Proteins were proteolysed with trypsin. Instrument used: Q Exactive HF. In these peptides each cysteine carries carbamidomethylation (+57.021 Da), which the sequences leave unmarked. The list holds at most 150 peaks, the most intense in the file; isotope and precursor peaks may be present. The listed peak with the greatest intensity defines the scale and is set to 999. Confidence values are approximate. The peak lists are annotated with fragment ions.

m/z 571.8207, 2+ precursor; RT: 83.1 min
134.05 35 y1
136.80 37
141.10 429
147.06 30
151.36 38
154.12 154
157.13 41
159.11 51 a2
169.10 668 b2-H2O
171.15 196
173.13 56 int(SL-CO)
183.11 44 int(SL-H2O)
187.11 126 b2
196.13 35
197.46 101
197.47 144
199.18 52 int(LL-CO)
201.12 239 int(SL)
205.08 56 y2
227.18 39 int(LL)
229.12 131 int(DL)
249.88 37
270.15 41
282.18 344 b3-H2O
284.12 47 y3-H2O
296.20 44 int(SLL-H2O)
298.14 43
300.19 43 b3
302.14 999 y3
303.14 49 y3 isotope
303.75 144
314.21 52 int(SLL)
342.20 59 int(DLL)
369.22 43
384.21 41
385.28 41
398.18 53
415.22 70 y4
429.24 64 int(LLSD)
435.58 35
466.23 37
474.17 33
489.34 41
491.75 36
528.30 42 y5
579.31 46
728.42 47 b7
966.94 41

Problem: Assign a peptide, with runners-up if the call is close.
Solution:
#1 VSLLSDLLPAD - 99%

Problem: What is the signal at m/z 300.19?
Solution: m/z 300.19 is due to b3, that is, the first 3 residues (VSL), charge 1+.

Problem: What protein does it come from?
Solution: Fibrinogen A-alpha chain (O97641), residues 56 to 66; the same sequence is also encoded elsewhere (other genes: 1).